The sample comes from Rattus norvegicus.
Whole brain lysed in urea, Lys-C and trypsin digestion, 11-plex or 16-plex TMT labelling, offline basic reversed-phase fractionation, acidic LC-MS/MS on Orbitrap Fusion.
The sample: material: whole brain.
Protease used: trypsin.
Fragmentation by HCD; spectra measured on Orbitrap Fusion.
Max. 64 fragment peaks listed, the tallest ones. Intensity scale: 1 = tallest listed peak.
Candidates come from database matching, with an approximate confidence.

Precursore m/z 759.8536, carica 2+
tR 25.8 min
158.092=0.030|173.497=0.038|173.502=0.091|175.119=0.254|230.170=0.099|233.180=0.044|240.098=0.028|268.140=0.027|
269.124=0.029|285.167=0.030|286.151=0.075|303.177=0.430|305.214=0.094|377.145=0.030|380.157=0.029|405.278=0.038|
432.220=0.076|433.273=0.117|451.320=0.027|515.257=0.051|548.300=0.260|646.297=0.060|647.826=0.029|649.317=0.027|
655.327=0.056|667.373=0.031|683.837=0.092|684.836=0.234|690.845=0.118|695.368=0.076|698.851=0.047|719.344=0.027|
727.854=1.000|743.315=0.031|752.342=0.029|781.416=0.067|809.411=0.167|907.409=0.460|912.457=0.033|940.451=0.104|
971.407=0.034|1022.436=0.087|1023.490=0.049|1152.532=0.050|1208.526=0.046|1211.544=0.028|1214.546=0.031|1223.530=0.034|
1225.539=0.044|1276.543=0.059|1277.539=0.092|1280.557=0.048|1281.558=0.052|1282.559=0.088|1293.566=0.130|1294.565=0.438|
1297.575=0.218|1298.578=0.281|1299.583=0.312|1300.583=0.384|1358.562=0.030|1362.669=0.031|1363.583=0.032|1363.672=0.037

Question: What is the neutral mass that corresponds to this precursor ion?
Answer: It is 1517.693 Da, since (m/z − 1.00728) × 2 gives that value.

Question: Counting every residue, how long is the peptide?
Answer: Residues: 9.

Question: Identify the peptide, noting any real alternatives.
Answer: {"(+304.21)-QDFNMM(+15.99)EQR": "85%", "(+304.21)-QDFNM(+15.99)MEQR": "10%"}
Too few site-determining ions to place the modification firmly.

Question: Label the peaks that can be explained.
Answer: 158.092 is y1-NH3 | 175.119 is y1 | 285.167 is y2-H2O | 286.151 is y2-NH3 | 303.177 is y2 | 305.214 is cleaved tag | 377.145 is DFN internal | 405.278 is a1 | 432.220 is y3 | 433.273 is b1 | 515.257 is y4-CH4SO | 548.300 is b2 | 646.297 is y5-CH4SO | 667.373 is a3 | 695.368 is b3 | 727.854 is prec-CH4SO^2+ | 781.416 is a4 | 809.411 is b4 | 907.409 is y7-CH4SO | 912.457 is a5 | 940.451 is b5 | 971.407 is y7 | 1022.436 is y8-CH4SO | 1023.490 is b6-CH4SO | 1152.532 is b7-CH4SO